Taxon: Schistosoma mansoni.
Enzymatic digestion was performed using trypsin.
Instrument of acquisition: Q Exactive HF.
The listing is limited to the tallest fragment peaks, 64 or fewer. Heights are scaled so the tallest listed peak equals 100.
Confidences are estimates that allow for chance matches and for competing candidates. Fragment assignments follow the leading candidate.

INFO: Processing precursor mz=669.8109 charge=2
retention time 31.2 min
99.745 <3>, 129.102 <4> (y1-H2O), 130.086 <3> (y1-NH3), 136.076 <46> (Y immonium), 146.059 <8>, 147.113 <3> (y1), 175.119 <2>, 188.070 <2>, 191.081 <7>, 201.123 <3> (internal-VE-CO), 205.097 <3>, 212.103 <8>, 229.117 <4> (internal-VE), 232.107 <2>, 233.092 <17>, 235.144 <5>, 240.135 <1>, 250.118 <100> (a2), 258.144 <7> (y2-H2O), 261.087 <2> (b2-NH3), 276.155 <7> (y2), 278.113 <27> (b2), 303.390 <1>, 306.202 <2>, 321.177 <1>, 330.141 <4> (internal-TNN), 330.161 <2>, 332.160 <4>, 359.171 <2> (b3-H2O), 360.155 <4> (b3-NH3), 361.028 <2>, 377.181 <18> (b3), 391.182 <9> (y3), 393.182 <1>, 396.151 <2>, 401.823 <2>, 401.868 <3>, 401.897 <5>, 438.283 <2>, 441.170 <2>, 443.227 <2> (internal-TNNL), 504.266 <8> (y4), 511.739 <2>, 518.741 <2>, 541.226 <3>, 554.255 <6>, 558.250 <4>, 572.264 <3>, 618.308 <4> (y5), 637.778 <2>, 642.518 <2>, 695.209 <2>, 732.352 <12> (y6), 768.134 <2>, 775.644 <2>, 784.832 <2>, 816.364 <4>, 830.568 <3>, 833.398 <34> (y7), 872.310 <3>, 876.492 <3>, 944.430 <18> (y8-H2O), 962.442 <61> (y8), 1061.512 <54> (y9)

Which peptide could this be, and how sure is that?
#1 NYVETNNLDEK - secure

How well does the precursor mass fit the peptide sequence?
The theoretical m/z is 669.8122, which gives an error of -2.0 ppm.

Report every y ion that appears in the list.
y1, y2, y3, y4, y5, y6, y7, y8 and y9.